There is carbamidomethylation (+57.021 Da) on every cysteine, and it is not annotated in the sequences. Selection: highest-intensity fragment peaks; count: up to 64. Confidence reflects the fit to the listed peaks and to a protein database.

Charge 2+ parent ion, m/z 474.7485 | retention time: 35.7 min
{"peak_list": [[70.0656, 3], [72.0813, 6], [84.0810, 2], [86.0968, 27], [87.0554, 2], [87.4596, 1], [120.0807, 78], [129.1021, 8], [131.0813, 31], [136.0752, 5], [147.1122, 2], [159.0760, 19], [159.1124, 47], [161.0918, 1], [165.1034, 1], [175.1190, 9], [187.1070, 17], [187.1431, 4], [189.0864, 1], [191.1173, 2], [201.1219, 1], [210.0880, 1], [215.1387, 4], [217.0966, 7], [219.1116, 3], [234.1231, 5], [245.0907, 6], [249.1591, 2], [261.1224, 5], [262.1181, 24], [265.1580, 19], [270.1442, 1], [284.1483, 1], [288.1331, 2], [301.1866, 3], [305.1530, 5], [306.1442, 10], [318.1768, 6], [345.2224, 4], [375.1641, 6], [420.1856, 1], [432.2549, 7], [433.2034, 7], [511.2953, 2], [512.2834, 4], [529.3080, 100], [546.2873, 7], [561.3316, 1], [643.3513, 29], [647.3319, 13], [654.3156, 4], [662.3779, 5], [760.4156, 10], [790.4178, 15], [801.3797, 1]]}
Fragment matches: Imm-P (70.0656); Imm-L/I (86.0968); Imm-N (87.0554); Imm-F (120.0807); a2 (131.0813); b2 (159.0760); y1 (175.1190); internal AF-CO (191.1173); internal AF (219.1116); internal FN-CO (234.1231); internal FN (262.1181); y5++ (265.1580); b3-H2O (288.1331); b3 (306.1442); y3 (345.2224); b4 (420.1856); y4 (432.2549); y5-H2O (511.2953); y5-NH3 (512.2834); y5 (529.3080); y6 (643.3513); y7 (790.4178)
Best hit: SAFNPSGIR
Assignment confidence: 0.99
Theoretical neutral mass: 947.4825 Da
Precursor error: -0.0 ppm
Explained intensity: 67%
Measured neutral mass: 947.482 Da
Order not fixed by the main ion series: S1-A2, G7-I8
Likely interfering peptide: SVITLDGNK, charge 2, m/z 473.76; its peaks: y1 (147.1122); b2 (187.1070); y3 (318.1768); y4 (433.2034); y5 (546.2873); y6 (647.3319); y7 (760.4156)

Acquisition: Species: Nasonia vitripennis. The digest was prepared with trypsin. Note that the instrument was Q Exactive HF.